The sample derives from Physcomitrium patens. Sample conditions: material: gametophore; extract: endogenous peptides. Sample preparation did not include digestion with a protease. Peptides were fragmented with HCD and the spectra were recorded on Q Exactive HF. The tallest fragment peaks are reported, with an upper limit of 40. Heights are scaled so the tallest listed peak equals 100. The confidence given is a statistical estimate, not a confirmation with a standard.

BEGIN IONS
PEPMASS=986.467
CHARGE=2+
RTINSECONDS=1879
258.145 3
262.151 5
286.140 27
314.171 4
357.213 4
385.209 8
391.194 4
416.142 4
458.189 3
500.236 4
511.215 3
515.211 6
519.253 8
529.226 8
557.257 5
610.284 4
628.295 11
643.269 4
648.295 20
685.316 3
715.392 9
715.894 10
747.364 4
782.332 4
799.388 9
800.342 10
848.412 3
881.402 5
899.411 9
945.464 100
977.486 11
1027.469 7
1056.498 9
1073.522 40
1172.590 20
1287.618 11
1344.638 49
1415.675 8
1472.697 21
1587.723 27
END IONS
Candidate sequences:
- ADVVDGAGDVQPTVEQESR [0.99]
PTMs: none
Molecular formula: C80H130N24O34
Intensity explained: 86%
Bonds covered: 15 of 18
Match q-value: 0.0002
Protein: Uncharacterized protein (LOC112283890, A0A2K1KEL5)
Protein positions: 2-20
Observed mass: 1970.919 Da
Residues whose order the peaks leave open: A1-V3, S18-R19
Labelled peaks: a(3)+ 258.15; y(2)+ 262.15; b(3)+ 286.14; internal-DVV 314.17; a(4)+ 357.21; b(4)+ 385.21; y(3)+ 391.19; b(5)+ 500.24; y(4)+ 519.25; b(6)+ 557.26; b(7)-H2O+ 610.28; b(7)+ 628.30; y(5)+ 648.30; b(8)+ 685.32; y(6)+ 747.36; b(9)-H2O+ 782.33; b(9)+ 800.34; y(7)+ 848.41; b(10)-H2O+ 881.40; b(10)+ 899.41; y(8)+ 945.46; b(11)+ 1027.47; y(9)-NH3+ 1056.50; y(9)+ 1073.52; y(10)+ 1172.59; y(11)+ 1287.62; y(12)+ 1344.64; y(13)+ 1415.68; y(14)+ 1472.70; y(15)+ 1587.72